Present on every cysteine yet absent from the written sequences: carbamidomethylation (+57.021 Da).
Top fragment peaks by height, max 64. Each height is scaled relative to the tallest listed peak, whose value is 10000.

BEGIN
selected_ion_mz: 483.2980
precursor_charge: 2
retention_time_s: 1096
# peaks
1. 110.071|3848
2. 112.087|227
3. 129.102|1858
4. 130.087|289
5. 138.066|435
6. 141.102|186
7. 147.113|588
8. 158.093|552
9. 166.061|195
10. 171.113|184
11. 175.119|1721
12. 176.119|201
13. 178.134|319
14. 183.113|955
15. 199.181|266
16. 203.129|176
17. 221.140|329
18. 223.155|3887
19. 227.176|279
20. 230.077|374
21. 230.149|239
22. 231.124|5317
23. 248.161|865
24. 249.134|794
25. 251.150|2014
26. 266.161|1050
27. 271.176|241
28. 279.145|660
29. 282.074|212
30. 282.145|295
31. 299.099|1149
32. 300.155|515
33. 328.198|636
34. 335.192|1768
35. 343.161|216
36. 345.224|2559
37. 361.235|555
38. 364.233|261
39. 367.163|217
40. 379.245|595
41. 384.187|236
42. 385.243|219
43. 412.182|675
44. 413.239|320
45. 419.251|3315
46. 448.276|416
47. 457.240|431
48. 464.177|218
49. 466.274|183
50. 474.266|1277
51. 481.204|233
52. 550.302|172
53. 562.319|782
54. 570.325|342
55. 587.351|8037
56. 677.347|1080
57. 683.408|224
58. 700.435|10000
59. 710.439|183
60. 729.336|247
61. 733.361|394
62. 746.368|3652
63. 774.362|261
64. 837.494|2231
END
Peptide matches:
- KHIIEGLR	0.99
Mods: none
Calculated mass: 964.5818 Da
Intensity explained: 65%
Measured neutral mass: 964.581 Da
Fragment annotation: 110.071 (Imm-H); 112.087 (Imm-R-NH3); 158.093 (y1-NH3); 171.113 (internal GL); 175.119 (y1); 199.181 (internal II-CO); 223.155 (internal HI-CO); 227.176 (internal II); 249.134 (b2-NH3); 251.150 (internal HI); 266.161 (b2); 271.176 (y2-NH3); 282.145 (internal IEG-H2O); 300.155 (internal IEG); 328.198 (y3-NH3); 345.224 (y3); 361.235 (b3-H2O); 364.233 (internal HII); 379.245 (b3); 413.239 (internal IIEG); 419.251 (y7^2); 457.240 (y4-NH3); 474.266 (y4); 570.325 (y5-NH3); 587.351 (y5); 683.408 (y6-NH3); 700.435 (y6); 837.494 (y7)

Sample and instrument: Sample conditions: run type: standard. The technique used to fragment the peptides was HCD. The peptides are synthetic standards.